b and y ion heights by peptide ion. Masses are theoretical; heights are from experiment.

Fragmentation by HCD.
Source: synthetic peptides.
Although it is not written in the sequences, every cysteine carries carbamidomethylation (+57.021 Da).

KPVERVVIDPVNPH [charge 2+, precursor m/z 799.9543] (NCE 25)
[156.08, 47%] [y(1)] [253.13, 99%] [y(2)] [367.17, 18%] [y(3)]
[518.81, 3%] [b(9)(2+)] [563.29, 98%] [y(5)] [567.34, 2%] [b(10)(2+)]
[610.37, 1%] [b(5)] [616.87, 2%] [b(11)(2+)] [673.89, 21%] [b(12)(2+)]
[678.32, 10%] [y(6)] [687.38, 2%] [y(12)(2+)] [722.42, 12%] [b(13)(2+)]
[735.91, 9%] [y(13)(2+)] [808.50, 3%] [b(7)] [921.59, 10%] [b(8)]
[1036.61, 100%] [b(9)] [1232.74, 18%] [b(11)] [1346.78, 63%] [b(12)]

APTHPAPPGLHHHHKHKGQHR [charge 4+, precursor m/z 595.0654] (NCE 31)
[169.10, 9%] [b(2)] [175.12, 6%] [y(1)] [270.14, 2%] [b(3)]
[288.15, 4%] [b(6)(2+)] [313.18, 4%] [y(5)(2+)] [336.68, 1%] [b(7)(2+)]
[381.71, 17%] [y(6)(2+)] [407.20, 23%] [b(4)] [434.57, 4%] [y(10)(3+)]
[445.76, 4%] [y(7)(2+)] [480.25, 8%] [y(11)(3+)] [497.26, 11%] [y(4)]
[514.29, 6%] [y(8)(2+)] [536.95, 1%] [y(13)(3+)] [538.79, 3%] [b(11)(2+)]
[539.28, 6%] [b(15)(3+)] [569.31, 9%] [y(14)(3+)] [575.29, 5%] [b(6)]
[582.82, 13%] [y(9)(2+)] [601.66, 100%] [y(15)(3+)] [607.31, 2%] [b(12)(2+)]
[625.34, 17%] [y(16)(3+)] [625.35, 17%] [y(5)] [627.67, 4%] [b(17)(3+)]
[651.35, 18%] [y(10)(2+)] [657.69, 41%] [y(17)(3+)] [675.84, 2%] [b(13)(2+)]
[703.37, 4%] [y(18)(3+)] [719.87, 6%] [y(11)(2+)] [735.05, 4%] [b(20)(3+)]
[737.05, 3%] [y(19)(3+)] [744.37, 1%] [b(14)(2+)] [762.41, 8%] [y(6)]
[769.40, 2%] [b(8)] [769.41, 2%] [y(20)(3+)] [804.93, 5%] [y(13)(2+)]
[808.42, 5%] [b(15)(2+)] [826.42, 2%] [b(9)] [853.45, 15%] [y(14)(2+)]
[890.51, 2%] [y(7)] [901.98, 14%] [y(15)(2+)] [937.50, 2%] [y(16)(2+)]
[939.50, 5%] [b(10)] [986.03, 7%] [y(17)(2+)] [1027.57, 3%] [y(8)]
[1076.56, 1%] [b(11)]

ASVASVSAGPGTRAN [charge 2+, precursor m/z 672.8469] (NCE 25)
[133.06, 1%] [y(1)] [159.08, 3%] [b(2)] [204.10, 2%] [y(2)]
[258.14, 17%] [b(3)] [329.18, 20%] [b(4)] [360.20, 6%] [y(3)]
[372.19, 1%] [y(8)(2+)] [415.71, 1%] [y(9)(2+)] [416.21, 11%] [b(5)]
[461.25, 2%] [y(4)] [465.24, 1%] [y(10)(2+)] [508.76, 3%] [y(11)(2+)]
[515.28, 9%] [b(6)] [518.27, 2%] [y(5)] [544.28, 7%] [y(12)(2+)]
[571.30, 2%] [b(13)(2+)] [593.81, 6%] [y(13)(2+)] [602.31, 6%] [b(7)]
[606.82, 3%] [b(14)(2+)] [615.32, 47%] [y(6)] [637.33, 13%] [y(14)(2+)]
[672.34, 100%] [y(7)] [673.35, 97%] [b(8)] [730.37, 5%] [b(9)]
[743.38, 35%] [y(8)] [830.41, 95%] [y(9)] [884.45, 2%] [b(11)]
[929.48, 20%] [y(10)] [985.49, 1%] [b(12)] [1016.51, 30%] [y(11)]
[1087.55, 14%] [y(12)] [1141.60, 2%] [b(13)] [1186.62, 1%] [y(13)]
[1212.63, 1%] [b(14)]

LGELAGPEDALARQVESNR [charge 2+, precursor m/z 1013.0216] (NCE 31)
[171.11, 3%] [b(2)] [175.12, 18%] [y(1)] [300.16, 22%] [b(3)]
[376.19, 30%] [y(3)] [413.24, 3%] [b(4)] [484.28, 6%] [b(5)]
[505.24, 3%] [y(4)] [541.30, 3%] [b(6)] [572.32, 100%] [y(10)(2+)]
[604.30, 3%] [y(5)] [629.83, 15%] [y(11)(2+)] [732.36, 8%] [y(6)]
[742.88, 10%] [y(13)(2+)] [767.39, 2%] [b(8)] [771.39, 14%] [y(14)(2+)]
[806.91, 6%] [y(15)(2+)] [863.45, 29%] [y(16)(2+)] [882.42, 19%] [b(9)]
[927.97, 3%] [y(17)(2+)] [1143.62, 25%] [y(10)] [1293.68, 3%] [b(13)]
[1649.85, 3%] [b(16)]

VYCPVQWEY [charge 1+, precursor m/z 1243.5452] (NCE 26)
[263.14, 3%] [b(2)] [423.17, 35%] [b(3)] [497.20, 4%] [y(3)]
[520.22, 11%] [b(4)] [619.29, 24%] [b(5)] [625.26, 22%] [y(4)]
[747.35, 49%] [b(6)] [821.38, 100%] [y(6)] [933.43, 55%] [b(7)]
[981.41, 48%] [y(7)] [1062.47, 36%] [b(8)]

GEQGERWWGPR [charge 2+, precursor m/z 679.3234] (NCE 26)
[175.12, 11%] [y(1)] [187.07, 3%] [b(2)] [272.17, 6%] [y(2)]
[329.19, 12%] [y(3)] [429.23, 26%] [y(6)(2+)] [515.27, 5%] [y(4)]
[586.29, 100%] [y(9)(2+)] [657.30, 6%] [b(6)] [701.35, 13%] [y(5)]
[1029.45, 13%] [b(8)] [1086.48, 13%] [b(9)] [1183.53, 4%] [b(10)]

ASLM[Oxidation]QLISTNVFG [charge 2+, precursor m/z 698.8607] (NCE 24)
[223.11, 100%] [y(2)] [419.20, 10%] [b(4)] [624.30, 22%] [y(6)]
[660.34, 35%] [b(6)] [773.42, 72%] [b(7)] [860.45, 13%] [b(8)]
[1075.55, 26%] [b(10)] [1174.61, 72%] [b(11)]

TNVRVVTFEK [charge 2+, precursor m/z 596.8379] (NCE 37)
[147.11, 100%] [y(1)] [216.10, 29%] [b(2)] [276.16, 32%] [y(2)]
[285.67, 3%] [b(5)(2+)] [315.17, 6%] [b(3)] [335.21, 4%] [b(6)(2+)]
[385.73, 5%] [b(7)(2+)] [423.22, 19%] [y(3)] [471.27, 28%] [b(4)]
[489.29, 3%] [y(8)(2+)] [524.27, 18%] [y(4)] [546.31, 3%] [y(9)(2+)]
[570.34, 23%] [b(5)] [623.34, 7%] [y(5)] [669.40, 43%] [b(6)]
[722.41, 5%] [y(6)] [770.45, 84%] [b(7)] [878.51, 5%] [y(7)]
[917.52, 61%] [b(8)] [977.58, 6%] [y(8)] [1046.56, 55%] [b(9)]
[1091.62, 2%] [y(9)]